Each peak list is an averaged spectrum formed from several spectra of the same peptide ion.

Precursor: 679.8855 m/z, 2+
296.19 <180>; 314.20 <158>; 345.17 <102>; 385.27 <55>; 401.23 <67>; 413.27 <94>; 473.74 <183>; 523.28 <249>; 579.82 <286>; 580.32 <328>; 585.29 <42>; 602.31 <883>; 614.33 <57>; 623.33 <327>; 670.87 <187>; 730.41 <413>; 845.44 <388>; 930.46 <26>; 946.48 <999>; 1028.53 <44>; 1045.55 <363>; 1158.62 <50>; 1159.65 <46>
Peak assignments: 602.31 [y5]; 730.41 [y6 +K]; 845.44 [y7 +D]; 946.48 [y8 +T]; 473.74 [y8²⁺]; 1045.55 [y9 +V]; 523.28 [y9²⁺]; 1158.62 [y10 +I]; 579.82 [y10²⁺]; 623.33 [y11²⁺ +S]; 314.20 [b3 +LSI]; 413.27 [b4 +V]; 585.29 [y5-NH3]; 1028.53 [y9-NH3]; 614.33 [y11-H2O²⁺]; 296.19 [b3-H2O]; 385.27 [a4]; 670.87 [prec-H2O²⁺]; 345.17 [internal TDK]; 401.23 [internal SIVT]; 580.32 [y10²⁺+i]
First choice: LSIVTDKPQTTR (prob. 99%)
Formula: C58H103N17O20
Share of listed intensity explained: 99%
Bonds covered: 7 of 11
Protein's organism: Zea mays
Order taken from the database: P8-R12

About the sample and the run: The biological source of the sample is Zea mays. Tandem mass spectra were obtained by CID.